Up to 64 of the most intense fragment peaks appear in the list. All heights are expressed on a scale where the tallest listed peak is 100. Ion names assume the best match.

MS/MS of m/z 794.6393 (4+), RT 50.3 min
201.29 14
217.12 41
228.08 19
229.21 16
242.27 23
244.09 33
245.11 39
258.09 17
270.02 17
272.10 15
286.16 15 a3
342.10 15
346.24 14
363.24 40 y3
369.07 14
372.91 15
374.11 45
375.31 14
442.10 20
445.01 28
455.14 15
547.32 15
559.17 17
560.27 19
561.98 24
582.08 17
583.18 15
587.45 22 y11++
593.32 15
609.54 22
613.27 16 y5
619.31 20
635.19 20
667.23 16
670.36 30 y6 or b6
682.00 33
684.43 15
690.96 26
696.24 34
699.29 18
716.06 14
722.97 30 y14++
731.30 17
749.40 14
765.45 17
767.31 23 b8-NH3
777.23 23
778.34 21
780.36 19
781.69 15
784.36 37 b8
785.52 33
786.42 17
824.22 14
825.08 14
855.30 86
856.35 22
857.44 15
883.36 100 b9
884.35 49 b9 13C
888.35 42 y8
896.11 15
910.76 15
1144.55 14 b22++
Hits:
#1 EAIREAGGVPFEFNTIGVDDGIAM[+15.9949]GHIGMR (prob. 90%)
PTMs: oxidation on M24
Chemical formula: C137H215N39O44S2
Precursor error: +1.7 ppm
Intensity explained: 27%
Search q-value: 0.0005
Taxon: Bacillus subtilis
Neutral mass: 3174.528 Da

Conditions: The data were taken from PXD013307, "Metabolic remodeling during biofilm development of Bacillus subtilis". The sample analysed here came from Bacillus subtilis subsp. subtilis NCIB 3610 = ATCC 6051 = DSM 10. Conditions of this sample: strain: NCIB 3610; material: pellicle biofilm cells; time: 28 h. Proteolysis: trypsin. Fragment ions were generated by HCD. Low-resolution MS/MS; allow 0.5 m/z on fragment masses.